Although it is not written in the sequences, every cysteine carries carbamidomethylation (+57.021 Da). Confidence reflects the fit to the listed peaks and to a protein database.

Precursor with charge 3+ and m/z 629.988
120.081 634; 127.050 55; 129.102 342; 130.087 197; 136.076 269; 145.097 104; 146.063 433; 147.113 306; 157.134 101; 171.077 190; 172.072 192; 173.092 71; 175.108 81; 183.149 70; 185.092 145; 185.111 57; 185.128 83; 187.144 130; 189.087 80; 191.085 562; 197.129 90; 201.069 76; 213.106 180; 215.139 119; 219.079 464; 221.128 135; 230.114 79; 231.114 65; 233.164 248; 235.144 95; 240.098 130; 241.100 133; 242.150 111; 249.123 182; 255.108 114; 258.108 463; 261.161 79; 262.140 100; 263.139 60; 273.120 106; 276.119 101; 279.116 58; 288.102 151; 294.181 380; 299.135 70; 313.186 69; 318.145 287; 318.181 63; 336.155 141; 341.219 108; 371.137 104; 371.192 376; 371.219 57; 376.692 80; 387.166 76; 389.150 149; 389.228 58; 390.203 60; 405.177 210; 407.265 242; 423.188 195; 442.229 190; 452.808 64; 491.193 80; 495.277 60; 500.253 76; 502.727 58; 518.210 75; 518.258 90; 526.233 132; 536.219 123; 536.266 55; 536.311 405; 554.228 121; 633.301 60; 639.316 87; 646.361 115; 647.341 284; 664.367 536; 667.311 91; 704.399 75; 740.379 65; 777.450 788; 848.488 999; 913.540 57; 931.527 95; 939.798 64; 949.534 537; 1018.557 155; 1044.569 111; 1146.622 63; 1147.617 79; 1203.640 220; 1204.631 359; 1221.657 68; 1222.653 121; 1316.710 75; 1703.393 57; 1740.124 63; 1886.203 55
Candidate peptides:
- MSSTFIGNTTAIQELFK (confidence 0.95)
- M[Oxidation]SATFIGNTTAIQELFK (confidence 0.05)
More than one sequence is compatible with the scan.
Elemental formula: C84H134N20O27S
Share of listed intensity explained: 76%
Order not shown by the fragments: M1-S2, S3-F5, G7-T9
Annotation, assuming the first: 848.488 (y7) | 777.450 (y6) | 120.081 (imm(F)) | 191.085 (a2) | 949.534 (y8) | 664.367 (y5) | 219.079 (b2) | 258.108 (int(QE)) | 536.311 (y4) | 294.181 (y2) | 371.192 (int(IQE)) | 1204.631 (y11-NH3) | 129.102 (y1-H2O) | 147.113 (y1) | 318.145 (int(STF-H2O)) | 647.341 (y5-NH3) | 233.164 (int(FI-CO)) | 407.265 (y3) | 1203.640 (y11-H2O) | 130.087 (y1-NH3) | 423.188 (int(SSTF)) | 172.072 (int(GN)) | 442.229 (int(AIQE)) | 171.077 (int(ST-H2O)) | 249.123 (int(TF)) | 288.102 (b3-H2O) | 389.150 (b4-H2O) | 336.155 (int(STF)) | 221.128 (int(TF-CO)) | 526.233 (a5) | 240.098 (int(QE-H2O)) | 536.219 (b5-H2O) | 554.228 (b5) | 646.361 (y5-H2O) | 255.108 (int(GNT-H2O)) | 242.150 (int(IQ)) | 273.120 (int(GNT)) | 145.097 (int(TA-CO)) | 157.134 (int(AI-CO)) | 276.119 (int(SST)) | 931.527 (y8-H2O) | 667.311 (b6) | 518.258 (int(QELF)) | 639.316 (a6) | 185.128 (int(AI)) | 189.087 (int(ST)) | 1147.617 (y10-H2O isotope) | 230.114 (int(QE-CO)) | 261.161 (int(FI)) | 201.069 (b2-H2O) | 1316.710 (y12-H2O) | 173.092 (int(TA)) | 313.186 (int(AIQ)) | 1221.657 (y11) | 231.114 (int(TF-H2O)) | 1146.622 (y10-H2O) | 318.181 (int(FIG)) | 390.203 (int(ELF)) | 389.228 (y6^2+)

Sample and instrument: Sample from Trichoplusia ni. The digestion used trypsin. Acquisition: HCD on Orbitrap Exploris 480.